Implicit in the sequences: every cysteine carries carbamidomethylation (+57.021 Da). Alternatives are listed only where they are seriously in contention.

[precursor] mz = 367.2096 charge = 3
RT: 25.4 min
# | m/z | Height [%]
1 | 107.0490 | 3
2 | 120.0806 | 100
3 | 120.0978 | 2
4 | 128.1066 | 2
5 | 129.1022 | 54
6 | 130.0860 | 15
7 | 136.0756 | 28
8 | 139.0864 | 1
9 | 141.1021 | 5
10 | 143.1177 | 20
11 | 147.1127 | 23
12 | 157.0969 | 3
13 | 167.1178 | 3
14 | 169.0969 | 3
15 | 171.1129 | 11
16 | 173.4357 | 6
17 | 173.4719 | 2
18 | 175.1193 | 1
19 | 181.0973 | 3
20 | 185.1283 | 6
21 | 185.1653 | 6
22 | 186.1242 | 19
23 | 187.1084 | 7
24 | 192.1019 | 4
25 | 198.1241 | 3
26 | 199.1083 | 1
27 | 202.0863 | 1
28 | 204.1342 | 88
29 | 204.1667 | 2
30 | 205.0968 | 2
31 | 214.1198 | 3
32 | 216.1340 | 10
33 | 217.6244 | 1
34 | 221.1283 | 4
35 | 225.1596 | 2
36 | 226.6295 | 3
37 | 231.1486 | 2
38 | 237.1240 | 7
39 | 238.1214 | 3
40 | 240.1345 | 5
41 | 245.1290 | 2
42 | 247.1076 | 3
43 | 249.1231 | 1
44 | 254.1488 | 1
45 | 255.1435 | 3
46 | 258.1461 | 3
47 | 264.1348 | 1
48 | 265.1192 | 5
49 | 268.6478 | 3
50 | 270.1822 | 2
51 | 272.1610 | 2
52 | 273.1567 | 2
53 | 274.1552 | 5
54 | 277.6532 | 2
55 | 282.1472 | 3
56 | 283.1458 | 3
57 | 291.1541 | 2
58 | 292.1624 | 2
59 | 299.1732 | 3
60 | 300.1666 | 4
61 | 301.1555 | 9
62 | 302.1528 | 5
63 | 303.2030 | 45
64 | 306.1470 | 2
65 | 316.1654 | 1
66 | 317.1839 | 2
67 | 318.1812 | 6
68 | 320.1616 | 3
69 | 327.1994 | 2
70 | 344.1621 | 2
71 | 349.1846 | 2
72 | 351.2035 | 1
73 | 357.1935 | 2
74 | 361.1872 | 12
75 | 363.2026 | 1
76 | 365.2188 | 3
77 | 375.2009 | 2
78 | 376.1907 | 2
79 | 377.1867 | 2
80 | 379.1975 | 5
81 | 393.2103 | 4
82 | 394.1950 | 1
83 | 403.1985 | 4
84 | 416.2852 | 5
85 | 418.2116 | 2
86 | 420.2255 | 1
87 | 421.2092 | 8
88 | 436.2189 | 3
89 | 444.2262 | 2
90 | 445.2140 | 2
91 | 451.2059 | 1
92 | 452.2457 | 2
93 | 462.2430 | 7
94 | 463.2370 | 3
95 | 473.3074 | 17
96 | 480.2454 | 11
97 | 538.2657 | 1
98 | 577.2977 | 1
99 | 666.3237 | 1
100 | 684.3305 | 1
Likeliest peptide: SKYTFGLVGK (prob. 99%)
Modified residues: none
Chemical formula: C52H82N12O14
Error: -0.3 ppm
Matched intensity: 74%
From protein: Probable cytosol aminopeptidase (pepA, Q8RHT8)
Residues: 235-244
Observed mass: 1098.607 Da
Residues the ladder does not order: S1-K2
Ions assigned: 120.08 imm(F), 129.10 y1-H2O, 130.09 y1-NH3, 136.08 imm(Y), 143.12 int GL-CO, 147.11 y1, 157.10 int VG, 171.11 int GL, 181.10 b3-H2O^2+, 186.12 y2-H2O, 187.11 y2-NH3, 198.12 b2-H2O, 199.11 b2-NH3, 204.13 y2, 205.10 int FG, 216.13 b2, 221.13 int TF-CO, 237.12 int YT-CO, 247.11 int YT-H2O, 249.12 int TF, 265.12 int YT, 270.18 int GLV, 303.20 y3, 306.15 int TFG, 318.18 int FGL, 351.20 a3, 361.19 b3-H2O, 375.20 int KYT-H2O, 379.20 b3, 393.21 int KYT, 416.29 y4, 473.31 y5, 480.25 b4, 666.32 b6-H2O, 684.33 b6

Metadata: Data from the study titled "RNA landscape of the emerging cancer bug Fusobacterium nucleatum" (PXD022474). Sample organism: Fusobacterium nucleatum subsp. nucleatum ATCC 23726. Experimental condition: strain: ATCC 23726. Digest: trypsin. Fragment spectra were generated by HCD and measured on Orbitrap Fusion.